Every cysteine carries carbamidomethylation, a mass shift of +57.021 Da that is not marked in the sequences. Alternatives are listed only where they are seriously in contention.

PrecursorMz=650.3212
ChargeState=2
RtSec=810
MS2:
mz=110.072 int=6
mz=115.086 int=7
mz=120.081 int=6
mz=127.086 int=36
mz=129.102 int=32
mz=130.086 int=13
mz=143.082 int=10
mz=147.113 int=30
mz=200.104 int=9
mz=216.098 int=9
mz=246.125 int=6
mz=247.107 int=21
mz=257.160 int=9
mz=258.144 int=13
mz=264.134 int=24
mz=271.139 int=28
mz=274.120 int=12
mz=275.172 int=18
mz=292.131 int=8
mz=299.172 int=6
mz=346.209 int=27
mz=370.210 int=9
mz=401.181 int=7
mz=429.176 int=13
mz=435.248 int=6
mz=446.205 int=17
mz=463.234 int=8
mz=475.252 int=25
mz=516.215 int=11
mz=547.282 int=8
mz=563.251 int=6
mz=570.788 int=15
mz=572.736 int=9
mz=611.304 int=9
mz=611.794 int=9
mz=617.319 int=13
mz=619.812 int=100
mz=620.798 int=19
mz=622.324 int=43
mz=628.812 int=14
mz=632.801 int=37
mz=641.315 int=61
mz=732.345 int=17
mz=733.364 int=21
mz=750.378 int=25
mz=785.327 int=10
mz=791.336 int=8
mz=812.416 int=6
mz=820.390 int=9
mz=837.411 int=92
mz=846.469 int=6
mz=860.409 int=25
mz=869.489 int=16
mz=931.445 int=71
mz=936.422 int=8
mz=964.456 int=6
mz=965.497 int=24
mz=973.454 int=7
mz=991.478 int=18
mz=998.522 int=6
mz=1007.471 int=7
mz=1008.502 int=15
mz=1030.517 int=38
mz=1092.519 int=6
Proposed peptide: QYK(carb)SQFEAQK (0.90)
Molecular formula: C57H86N16O19; Monoisotopic mass: 1298.6255 Da; Error: +1.8 ppm; Cleavages seen: 8 of 9; Protein match: Isocitrate dehydrogenase [NADP] cytoplasmic (IDH1, O75874); Location: 234-243; Protein's organism: Homo sapiens; Residues the ladder does not order: Q1-Y2
Ion assignments: imm F (120.081), y1-H2O (129.102), y1-NH3 (130.086), y1 (147.113), int AQ (200.104), int SQ (216.098), y2-H2O (257.160), y2-NH3 (258.144), a2 (264.134), b2-H2O (274.120), y2 (275.172), b2 (292.131), y3 (346.209), b3-NH3 (446.205), b3 (463.234), y4 (475.252), y5 (622.324), parent-H2O^2 (641.315), y6 (750.378), y7-NH3 (820.390), y7 (837.411), b7-H2O (936.422), y8-NH3 (991.478), y8 (1008.502)

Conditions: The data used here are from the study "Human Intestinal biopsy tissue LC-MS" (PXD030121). This one is from Homo sapiens. Conditions of this sample: material: colon biopsy tissue; clinical group: severe ulcerative colitis; treatment: none (no infliximab history). Proteins were digested with trypsin. Fragmentation was carried out by HCD, with Orbitrap Exploris 480 as the instrument.